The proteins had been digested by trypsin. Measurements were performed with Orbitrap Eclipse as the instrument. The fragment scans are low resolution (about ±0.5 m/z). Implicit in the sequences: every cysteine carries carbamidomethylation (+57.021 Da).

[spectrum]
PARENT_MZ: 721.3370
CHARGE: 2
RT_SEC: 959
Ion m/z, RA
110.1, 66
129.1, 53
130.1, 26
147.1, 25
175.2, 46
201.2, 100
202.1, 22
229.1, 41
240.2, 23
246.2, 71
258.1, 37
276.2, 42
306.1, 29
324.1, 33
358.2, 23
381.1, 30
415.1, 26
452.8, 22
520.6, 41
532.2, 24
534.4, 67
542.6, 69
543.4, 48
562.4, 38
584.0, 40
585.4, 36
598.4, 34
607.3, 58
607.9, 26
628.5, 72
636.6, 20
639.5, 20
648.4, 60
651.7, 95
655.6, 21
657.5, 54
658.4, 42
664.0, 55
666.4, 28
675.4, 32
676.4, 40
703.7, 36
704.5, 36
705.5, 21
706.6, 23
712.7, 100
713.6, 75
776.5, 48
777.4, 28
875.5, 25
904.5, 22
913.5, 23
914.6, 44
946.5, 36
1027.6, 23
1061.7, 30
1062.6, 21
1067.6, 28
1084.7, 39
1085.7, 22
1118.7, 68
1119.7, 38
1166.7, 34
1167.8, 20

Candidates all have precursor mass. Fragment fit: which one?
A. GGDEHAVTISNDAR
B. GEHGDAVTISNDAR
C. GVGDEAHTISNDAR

GEHGDAVTISNDAR, labeled B. Matched b and y ions stand at 12 for A, 14 for B and 8 for C.

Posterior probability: 0.99
Identified fragments:
| m/z | ion |
|---|---|
| 175.2 | y1 +R |
| 246.2 | y2 +A |
| 562.4 | y5 +SND |
| 675.4 | y6 +I |
| 776.5 | y7 +T |
| 875.5 | y8 +V |
| 946.5 | y9 +A |
| 1061.7 | y10 +D |
| 1118.7 | y11 +G |
| 628.5 | y12++ +H |
| 324.1 | b3 +GEH |
| 381.1 | b4 +G |
| 666.4 | b7 +DAV |
| 306.1 | b3-H2O |
| 712.7 | prec-H2O++ |
| 110.1 | imm H |
| 777.4 | y7 isotope |
| 1062.6 | y10 isotope |
| 1119.7 | y11 isotope |